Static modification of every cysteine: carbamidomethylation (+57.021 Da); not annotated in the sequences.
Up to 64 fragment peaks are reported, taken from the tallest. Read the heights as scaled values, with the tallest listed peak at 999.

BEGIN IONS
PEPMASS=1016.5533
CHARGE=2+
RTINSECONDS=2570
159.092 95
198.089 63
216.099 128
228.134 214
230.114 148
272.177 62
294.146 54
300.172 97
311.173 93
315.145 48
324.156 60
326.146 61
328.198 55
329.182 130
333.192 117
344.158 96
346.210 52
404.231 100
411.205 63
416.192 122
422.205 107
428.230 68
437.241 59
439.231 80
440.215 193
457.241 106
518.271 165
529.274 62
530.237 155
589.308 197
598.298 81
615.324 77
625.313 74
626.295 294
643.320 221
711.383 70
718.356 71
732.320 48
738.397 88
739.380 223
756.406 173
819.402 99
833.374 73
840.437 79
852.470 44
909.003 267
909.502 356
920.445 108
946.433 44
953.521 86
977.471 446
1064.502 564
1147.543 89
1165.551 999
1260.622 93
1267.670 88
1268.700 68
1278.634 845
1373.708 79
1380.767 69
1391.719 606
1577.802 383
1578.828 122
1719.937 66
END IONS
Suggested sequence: TNPPEIISNIIYIQNFR, probability 0.90
PTMs: none; Formula: C93H146N24O27; Theoretical neutral mass: 2031.0789 Da; Error: +6.5 ppm; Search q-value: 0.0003; Residues whose order the peaks leave open: T1-N2, P4-I6, S8-I10, Y12-R17
Assigned peaks: 198.089 = b2-H2O, 216.099 = b2, 840.437 = y6, 909.003 = y15²⁺, 909.502 = y15²⁺+i, 953.521 = y7, 1267.670 = y10, 1380.767 = y11, 1719.937 = y14
Looks chimeric with: INTQWLLTSGTTEANAWK [z=2] - 228.134 = b2, 329.182 = b3, 333.192 = y2, 404.231 = y3, 457.241 = b4, 518.271 = y4, 589.308 = y5, 643.320 = b5, 718.356 = y6, 756.406 = b6, 819.402 = y7, 920.445 = y8, 977.471 = y9, 1064.502 = y10, 1165.551 = y11, 1278.634 = y12, 1391.719 = y13, 1577.802 = y14

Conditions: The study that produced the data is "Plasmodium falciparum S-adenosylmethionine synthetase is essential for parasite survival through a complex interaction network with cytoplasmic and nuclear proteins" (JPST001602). Conditions of this sample: organism: Plasmodium falciparum; strain: NF54; extract: streptavidin pull-down of biotinylated proteins; method: nanoLC-MS/MS Orbitrap Exploris 480 DDA positive mode. Proteins were subjected to digestion with trypsin. Fragmented by HCD.